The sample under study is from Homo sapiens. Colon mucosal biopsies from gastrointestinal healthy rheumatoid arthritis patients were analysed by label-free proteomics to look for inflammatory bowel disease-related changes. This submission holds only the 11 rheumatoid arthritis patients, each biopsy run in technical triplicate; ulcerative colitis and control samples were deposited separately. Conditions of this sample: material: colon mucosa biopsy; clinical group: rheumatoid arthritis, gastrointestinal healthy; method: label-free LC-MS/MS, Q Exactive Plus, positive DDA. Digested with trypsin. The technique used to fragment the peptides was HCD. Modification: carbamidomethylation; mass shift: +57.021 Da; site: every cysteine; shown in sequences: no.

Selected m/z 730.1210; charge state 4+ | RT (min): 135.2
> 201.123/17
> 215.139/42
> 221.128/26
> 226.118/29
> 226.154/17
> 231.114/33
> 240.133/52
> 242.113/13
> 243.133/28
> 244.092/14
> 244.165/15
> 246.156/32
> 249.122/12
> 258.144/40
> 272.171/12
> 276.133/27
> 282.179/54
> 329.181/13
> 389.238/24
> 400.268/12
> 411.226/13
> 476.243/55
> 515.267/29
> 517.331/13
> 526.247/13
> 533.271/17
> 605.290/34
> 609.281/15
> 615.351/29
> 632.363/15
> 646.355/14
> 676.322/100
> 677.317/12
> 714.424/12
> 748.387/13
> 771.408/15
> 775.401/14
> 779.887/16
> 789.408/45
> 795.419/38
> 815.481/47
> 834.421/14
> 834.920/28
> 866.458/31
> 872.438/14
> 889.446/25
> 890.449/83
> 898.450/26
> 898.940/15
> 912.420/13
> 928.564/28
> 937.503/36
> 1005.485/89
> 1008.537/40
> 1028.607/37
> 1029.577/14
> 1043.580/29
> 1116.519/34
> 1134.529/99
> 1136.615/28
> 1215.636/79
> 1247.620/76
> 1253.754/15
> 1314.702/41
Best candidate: FQKEIENLTQQYEEKAAAYDKLEK selected as M+1
P(correct): 85%
Modifications: none | Explained intensity: 34% | Cleavages seen: 13 of 23 | Protein match: Myosin-11 (MYH11, P35749) | Taxon: Homo sapiens | Order taken from the database: F1-Q2, K3-E4, L8-E14, L22-K24
Ion assignments:
- 258.144: y2-H2O
- 276.133: b2
- 329.181: int NLT
- 389.238: y3
- 515.267: b4-H2O
- 517.331: y4
- 533.271: b4
- 632.363: y5
- 646.355: b5
- 775.401: b6
- 795.419: y6
- 834.421: y14-H2O++
- 834.920: y14-NH3++
- 866.458: y7
- 889.446: b7
- 890.449: b7 iso1
- 898.450: y15-H2O++
- 898.940: y15-NH3++
- 937.503: y8
- 1008.537: y9
- 1134.529: b19-NH3++
- 1136.615: y10